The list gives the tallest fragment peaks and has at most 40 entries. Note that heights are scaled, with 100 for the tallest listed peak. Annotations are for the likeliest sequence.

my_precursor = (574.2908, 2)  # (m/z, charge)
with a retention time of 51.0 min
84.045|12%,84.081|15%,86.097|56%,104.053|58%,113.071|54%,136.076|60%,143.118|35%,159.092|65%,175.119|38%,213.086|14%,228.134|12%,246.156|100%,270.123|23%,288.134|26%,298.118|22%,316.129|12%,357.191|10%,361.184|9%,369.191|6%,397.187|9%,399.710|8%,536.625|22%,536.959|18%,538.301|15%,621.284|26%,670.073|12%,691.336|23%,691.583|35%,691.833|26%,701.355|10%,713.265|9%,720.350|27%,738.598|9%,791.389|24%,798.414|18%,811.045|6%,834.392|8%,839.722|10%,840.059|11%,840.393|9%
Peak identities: 84.05 E-H2O immonium, 86.10 L/I immonium, 143.12 a2, 159.09 W immonium, 175.12 y1, 357.19 b3, 621.28 y5, 720.35 y6, 791.39 y7
Candidate peptides: {"GLWAVSETER": "90%"}
Molecular formula: C50H78N14O17 | Calculated mass: 1146.5669 Da | Explained intensity: 31% | Backbone bonds with an ion: 4 of 9 | Stretches of unproven order: G1-W3, S6-E9

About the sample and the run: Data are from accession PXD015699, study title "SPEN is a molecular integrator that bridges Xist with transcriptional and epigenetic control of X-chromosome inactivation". The biological material was derived from Mus musculus. Experimental condition: material: nuclear extract; extract: GFP-trap immunoprecipitate. Proteolytic enzyme: trypsin. The peptide ions were fragmented by HCD; the mass spectrometer was Q Exactive HF-X.